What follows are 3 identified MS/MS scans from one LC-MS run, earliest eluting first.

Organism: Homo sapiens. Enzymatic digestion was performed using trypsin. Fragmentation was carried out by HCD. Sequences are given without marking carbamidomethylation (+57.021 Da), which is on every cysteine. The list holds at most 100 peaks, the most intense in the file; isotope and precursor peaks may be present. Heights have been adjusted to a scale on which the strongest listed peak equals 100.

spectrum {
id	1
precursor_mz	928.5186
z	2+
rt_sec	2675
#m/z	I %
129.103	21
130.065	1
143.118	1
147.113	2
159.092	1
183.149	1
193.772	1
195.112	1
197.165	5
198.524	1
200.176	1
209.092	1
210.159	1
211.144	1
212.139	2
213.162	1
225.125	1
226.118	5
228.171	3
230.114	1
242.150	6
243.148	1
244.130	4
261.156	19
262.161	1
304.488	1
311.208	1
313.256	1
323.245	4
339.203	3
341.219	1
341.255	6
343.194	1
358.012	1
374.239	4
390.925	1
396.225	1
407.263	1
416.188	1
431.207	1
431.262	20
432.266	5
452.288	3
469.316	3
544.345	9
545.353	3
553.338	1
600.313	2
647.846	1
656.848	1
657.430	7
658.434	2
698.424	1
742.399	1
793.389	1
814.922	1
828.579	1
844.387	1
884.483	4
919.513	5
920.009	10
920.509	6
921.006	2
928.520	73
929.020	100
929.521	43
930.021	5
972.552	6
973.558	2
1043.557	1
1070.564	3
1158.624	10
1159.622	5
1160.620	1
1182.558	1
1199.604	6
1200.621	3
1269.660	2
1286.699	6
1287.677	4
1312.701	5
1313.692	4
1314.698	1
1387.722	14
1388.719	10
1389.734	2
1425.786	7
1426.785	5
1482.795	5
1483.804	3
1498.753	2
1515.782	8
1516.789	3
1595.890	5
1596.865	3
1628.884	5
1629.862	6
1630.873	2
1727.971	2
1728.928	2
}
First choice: KVIQTQGEWELLGINK, 99%
Formula: C84H138N22O25; Monoisotopic mass: 1855.0203 Da; Backbone bonds with an ion: 12 of 15; Order taken from the database: K1-V2, T5-Q6, G7-E8
Fragment assignments:
y1-H2O: 129.103
y1: 147.113
imm(W): 159.092
a2: 200.176
b2-H2O: 210.159
b2-NH3: 211.144
internal VI: 213.162
b2: 228.171
internal QT: 230.114
internal IQ: 242.150
y2-NH3: 244.130
y2: 261.156
y2 13C: 262.161
a3: 313.256
b3-H2O: 323.245
internal VIQ: 341.219
b3: 341.255
y3: 374.239
y4: 431.262
y4 13C: 432.266
b4-NH3: 452.288
b4: 469.316
y5: 544.345
y5 13C: 545.353
b5-NH3: 553.338
b10++: 600.313
b11-H2O++: 647.846
b11++: 656.848
y6: 657.430
y6 13C: 658.434
b6: 698.424
b8: 884.483
precursor-H2O++: 919.513
precursor-NH3++: 920.009
precursor-NH3++ 13C: 920.509
precursor-NH3++ 13C2: 921.006
precursor++: 928.520
precursor++ 13C: 929.020
precursor++ 13C2: 929.521
precursor++ 13C3: 930.021
y8: 972.552
y8 13C: 973.558
b9: 1070.564
y10: 1158.624
y10 13C: 1159.622
y10 13C2: 1160.620
b10: 1199.604
y11-NH3: 1269.660
b11: 1312.701
y12: 1387.722
y12 13C: 1388.719
y12 13C2: 1389.734
b12: 1425.786
b12 13C: 1426.785
b13: 1482.795
b13 13C: 1483.804
y13-NH3: 1498.753
y13: 1515.782
y13 13C: 1516.789
b14: 1595.890
y14: 1628.884

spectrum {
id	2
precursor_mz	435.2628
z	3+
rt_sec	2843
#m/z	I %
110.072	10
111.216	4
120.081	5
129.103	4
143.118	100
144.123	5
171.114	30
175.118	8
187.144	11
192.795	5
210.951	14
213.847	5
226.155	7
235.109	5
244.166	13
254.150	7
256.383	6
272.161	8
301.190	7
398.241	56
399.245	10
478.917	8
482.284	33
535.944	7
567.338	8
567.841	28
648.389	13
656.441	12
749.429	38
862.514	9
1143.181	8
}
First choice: GLGLTLTHLPGPK, 99%
Formula: C60H102N16O16; Monoisotopic mass: 1302.7660 Da; Backbone bonds with an ion: 8 of 12; Order taken from the database: G1-L2, G3-L4, H8-L9, P12-K13
Fragment assignments:
imm(H): 110.072
y1-H2O: 129.103
a2: 143.118
a2 13C: 144.123
b2: 171.114
y2-H2O: 226.155
y2: 244.166
internal GLT-H2O: 254.150
internal GLT: 272.161
y3: 301.190
y4: 398.241
y4 13C: 399.245
y9++: 482.284
y11++: 567.338
y6: 648.389
y7: 749.429
y8: 862.514

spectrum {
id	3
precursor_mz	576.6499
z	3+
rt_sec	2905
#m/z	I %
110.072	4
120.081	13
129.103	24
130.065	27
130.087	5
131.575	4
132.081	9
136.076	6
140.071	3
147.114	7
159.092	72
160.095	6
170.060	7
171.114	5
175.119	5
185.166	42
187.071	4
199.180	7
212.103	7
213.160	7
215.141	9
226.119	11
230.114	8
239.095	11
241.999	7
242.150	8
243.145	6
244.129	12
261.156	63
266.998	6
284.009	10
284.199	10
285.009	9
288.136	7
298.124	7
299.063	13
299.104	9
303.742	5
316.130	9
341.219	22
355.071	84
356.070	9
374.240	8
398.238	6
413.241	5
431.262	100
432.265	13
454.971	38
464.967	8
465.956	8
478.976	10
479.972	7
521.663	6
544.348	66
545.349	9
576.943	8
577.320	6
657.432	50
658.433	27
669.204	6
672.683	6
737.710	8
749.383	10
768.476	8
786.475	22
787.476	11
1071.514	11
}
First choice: VIQTQGEWELLGINK, 99%
Formula: C78H126N20O24; Monoisotopic mass: 1726.9254 Da; Backbone bonds with an ion: 9 of 14; Order taken from the database: V1-I2, T4-W8
Fragment assignments:
y1-H2O: 129.103
y1-NH3: 130.087
y1: 147.114
imm(W): 159.092
imm(W) 13C: 160.095
internal LG: 171.114
a2: 185.166
internal GE: 187.071
internal QT-H2O: 212.103
b2: 213.160
internal QT: 230.114
internal IQ: 242.150
y2-H2O: 243.145
y2-NH3: 244.129
y2: 261.156
internal LLG: 284.199
internal EW-CO: 288.136
internal EW: 316.130
b3: 341.219
y3: 374.240
internal LGIN: 398.238
internal ELLG: 413.241
y4: 431.262
y4 13C: 432.265
y5: 544.348
y5 13C: 545.349
y6: 657.432
y6 13C: 658.433
y13-H2O++: 749.383
y7: 786.475
y7 13C: 787.476
b9: 1071.514